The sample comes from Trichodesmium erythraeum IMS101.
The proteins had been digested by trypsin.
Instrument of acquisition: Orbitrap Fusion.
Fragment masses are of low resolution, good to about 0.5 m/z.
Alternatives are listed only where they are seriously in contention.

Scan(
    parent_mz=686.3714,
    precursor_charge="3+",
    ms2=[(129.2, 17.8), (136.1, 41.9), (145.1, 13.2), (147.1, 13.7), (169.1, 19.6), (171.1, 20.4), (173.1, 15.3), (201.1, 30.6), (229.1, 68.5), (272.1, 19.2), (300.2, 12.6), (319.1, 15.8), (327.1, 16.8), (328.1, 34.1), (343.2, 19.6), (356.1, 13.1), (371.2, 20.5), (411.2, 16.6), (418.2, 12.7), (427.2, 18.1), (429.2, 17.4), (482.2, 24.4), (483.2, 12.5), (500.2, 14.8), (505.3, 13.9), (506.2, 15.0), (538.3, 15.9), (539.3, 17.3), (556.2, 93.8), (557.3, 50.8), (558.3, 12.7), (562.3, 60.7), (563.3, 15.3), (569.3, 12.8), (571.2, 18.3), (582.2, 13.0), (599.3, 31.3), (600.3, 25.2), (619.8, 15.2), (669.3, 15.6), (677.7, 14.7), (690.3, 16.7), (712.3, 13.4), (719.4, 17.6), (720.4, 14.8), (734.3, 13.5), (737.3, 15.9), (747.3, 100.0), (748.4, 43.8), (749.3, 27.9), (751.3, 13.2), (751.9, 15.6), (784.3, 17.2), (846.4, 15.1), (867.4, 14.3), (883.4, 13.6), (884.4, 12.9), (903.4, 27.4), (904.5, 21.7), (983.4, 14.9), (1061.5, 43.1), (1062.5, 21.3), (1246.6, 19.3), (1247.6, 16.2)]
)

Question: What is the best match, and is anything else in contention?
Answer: VEVVTAVLGQGTGVGQGSVSGR
Certainty: 0.99
Could also be: n/a

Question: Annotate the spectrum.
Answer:
- 319.1: y3
- 418.2: y4
- 505.3: y5
- 562.3: y6
- 690.3: y7
- 747.3: y8
- 846.4: y9
- 903.4: y10
- 1061.5: y12
- 1246.6: y14
- 229.1: b2
- 328.1: b3
- 427.2: b4
- 599.3: b6
- 201.1: a2
- 300.2: a3
- 500.2: a5
- 563.3: y6 13C
- 1062.5: y12 13C
- 1247.6: y14 13C

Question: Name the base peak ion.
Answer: The annotation at m/z 747.3 is y8, which stands for the last 8 residues (GQGSVSGR), charge 1+.